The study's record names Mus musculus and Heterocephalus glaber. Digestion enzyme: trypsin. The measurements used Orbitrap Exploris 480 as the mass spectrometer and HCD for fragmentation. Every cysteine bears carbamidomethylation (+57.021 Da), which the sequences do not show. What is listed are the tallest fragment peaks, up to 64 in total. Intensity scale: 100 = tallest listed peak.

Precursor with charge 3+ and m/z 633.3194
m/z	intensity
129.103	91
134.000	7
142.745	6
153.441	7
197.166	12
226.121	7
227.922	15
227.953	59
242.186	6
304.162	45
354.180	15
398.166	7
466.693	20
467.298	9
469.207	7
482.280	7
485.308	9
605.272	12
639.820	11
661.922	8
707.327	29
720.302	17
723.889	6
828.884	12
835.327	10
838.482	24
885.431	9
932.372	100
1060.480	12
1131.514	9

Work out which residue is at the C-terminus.
Arginine, R.

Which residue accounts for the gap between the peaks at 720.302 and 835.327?
The residue matching the gap of 115.025 is aspartate (D), residue mass 115.027.

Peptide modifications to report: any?
Nope.

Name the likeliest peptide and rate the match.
{"KIKDPNAAKPDDWDER": "99%"}

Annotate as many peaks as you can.
y7 (932.37); y2 (304.16); y12 2+ (707.33); b8 (838.48); y7 2+ (466.69); y5 (720.30); PNAA internal (354.18); y14 2+ (828.88); y8 (1060.48); y4 (605.27); y6 (835.33); b4-H2O (467.30); b4 (485.31); y9 (1131.51); y15 2+ (885.43); DPNA internal (398.17); b2 (242.19)